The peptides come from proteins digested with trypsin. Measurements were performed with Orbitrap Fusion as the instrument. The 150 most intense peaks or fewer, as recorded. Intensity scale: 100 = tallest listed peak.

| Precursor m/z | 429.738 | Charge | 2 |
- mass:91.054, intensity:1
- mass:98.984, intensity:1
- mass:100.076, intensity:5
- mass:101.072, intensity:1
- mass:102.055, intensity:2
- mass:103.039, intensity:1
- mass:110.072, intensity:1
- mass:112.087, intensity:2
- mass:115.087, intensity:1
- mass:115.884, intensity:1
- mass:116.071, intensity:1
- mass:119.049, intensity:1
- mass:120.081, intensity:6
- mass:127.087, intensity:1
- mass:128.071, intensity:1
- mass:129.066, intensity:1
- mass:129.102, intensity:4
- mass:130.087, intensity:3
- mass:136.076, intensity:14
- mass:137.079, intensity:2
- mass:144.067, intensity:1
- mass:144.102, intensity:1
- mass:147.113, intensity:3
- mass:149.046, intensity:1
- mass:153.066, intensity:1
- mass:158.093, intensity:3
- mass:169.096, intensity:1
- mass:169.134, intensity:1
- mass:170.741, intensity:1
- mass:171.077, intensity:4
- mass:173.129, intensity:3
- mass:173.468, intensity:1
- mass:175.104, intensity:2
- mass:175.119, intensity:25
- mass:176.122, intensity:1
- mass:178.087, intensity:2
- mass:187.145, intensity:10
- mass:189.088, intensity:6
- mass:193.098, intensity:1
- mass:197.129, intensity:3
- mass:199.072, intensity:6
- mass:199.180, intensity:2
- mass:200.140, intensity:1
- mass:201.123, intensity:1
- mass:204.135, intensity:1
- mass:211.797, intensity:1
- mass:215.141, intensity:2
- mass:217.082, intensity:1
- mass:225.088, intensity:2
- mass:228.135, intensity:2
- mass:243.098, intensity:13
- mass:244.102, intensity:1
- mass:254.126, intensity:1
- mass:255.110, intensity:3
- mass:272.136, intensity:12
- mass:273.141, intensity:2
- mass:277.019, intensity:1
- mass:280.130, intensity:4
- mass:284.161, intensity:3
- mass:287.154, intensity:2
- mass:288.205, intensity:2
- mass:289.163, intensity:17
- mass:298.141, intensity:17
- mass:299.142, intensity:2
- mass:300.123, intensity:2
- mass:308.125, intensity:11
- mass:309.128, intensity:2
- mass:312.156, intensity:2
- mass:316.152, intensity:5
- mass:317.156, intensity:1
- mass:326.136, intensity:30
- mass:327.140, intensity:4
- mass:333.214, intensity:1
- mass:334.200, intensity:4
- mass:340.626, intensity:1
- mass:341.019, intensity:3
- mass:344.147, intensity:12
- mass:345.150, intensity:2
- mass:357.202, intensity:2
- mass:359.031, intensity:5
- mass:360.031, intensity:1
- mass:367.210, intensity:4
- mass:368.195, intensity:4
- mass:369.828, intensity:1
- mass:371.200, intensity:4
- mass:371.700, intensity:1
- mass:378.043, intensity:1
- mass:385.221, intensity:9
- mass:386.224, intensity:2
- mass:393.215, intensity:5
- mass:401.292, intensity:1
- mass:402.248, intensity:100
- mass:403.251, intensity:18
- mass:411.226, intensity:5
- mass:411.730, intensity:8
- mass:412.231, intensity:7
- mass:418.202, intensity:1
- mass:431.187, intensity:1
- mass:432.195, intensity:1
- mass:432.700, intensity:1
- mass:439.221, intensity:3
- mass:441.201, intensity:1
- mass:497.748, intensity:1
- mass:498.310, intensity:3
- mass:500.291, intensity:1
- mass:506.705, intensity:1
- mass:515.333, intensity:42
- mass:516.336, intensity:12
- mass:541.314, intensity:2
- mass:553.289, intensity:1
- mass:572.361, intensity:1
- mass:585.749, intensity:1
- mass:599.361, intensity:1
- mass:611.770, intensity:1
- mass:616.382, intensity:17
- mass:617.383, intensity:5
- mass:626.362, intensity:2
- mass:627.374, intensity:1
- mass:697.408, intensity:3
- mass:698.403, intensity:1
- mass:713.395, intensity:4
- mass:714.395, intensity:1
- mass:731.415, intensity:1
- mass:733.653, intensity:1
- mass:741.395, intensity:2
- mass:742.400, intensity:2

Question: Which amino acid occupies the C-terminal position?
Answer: That is arginine (R).

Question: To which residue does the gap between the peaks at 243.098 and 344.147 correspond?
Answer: It works out to 101.049, which fits threonine (T) (residue mass 101.048).

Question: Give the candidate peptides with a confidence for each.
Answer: [Formyl]-VDTILNR
Certainty: good

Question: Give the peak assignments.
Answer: 100.076 [a_1]; 112.087 [imm. R-NH3]; 128.071 [b_1]; 158.093 [y_1-NH3]; 175.119 [y_1]; 176.122 [y_1 M+1]; 187.145 [internal-TI-CO]; 189.088 [internal-DT-CO]; 197.129 [internal-TI-H2O]; 199.072 [internal-DT-H2O]; 200.140 [internal-LN-CO]; 215.141 [internal-TI]; 217.082 [internal-DT]; 225.088 [b_2-H2O]; 228.135 [internal-LN]; 243.098 [b_2]; 244.102 [b_2 M+1]; 272.136 [y_2-NH3]; 273.141 [y_2-NH3 M+1]; 289.163 [y_2]; 316.152 [a_3]; 317.156 [a_3 M+1]; 326.136 [b_3-H2O]; 327.140 [b_3-H2O M+1]; 344.147 [b_3]; 345.150 [b_3 M+1]; 357.202 [y_6-H2O^2]; 385.221 [y_3-NH3]; 386.224 [y_3-NH3 M+1]; 402.248 [y_3]; 403.251 [y_3 M+1]; 439.221 [b_4-H2O]; 498.310 [y_4-NH3]; 515.333 [y_4]; 516.336 [y_4 M+1]; 599.361 [y_5-NH3]; 616.382 [y_5]; 617.383 [y_5 M+1]; 713.395 [y_6-H2O]; 714.395 [y_6-H2O M+1]; 731.415 [y_6]

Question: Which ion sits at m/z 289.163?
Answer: The peak at m/z 289.163 is y_2: the last 2 residues (NR), charge 1+.

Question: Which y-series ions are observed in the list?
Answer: y1, y2, y3, y4, y5 and y6.

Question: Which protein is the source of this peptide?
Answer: Collagen alpha-3(VI) chain (COL6A3, A0A8D0XST9), residues 1861 to 1867 (shared; other genes: 81).

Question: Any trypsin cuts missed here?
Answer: Zero.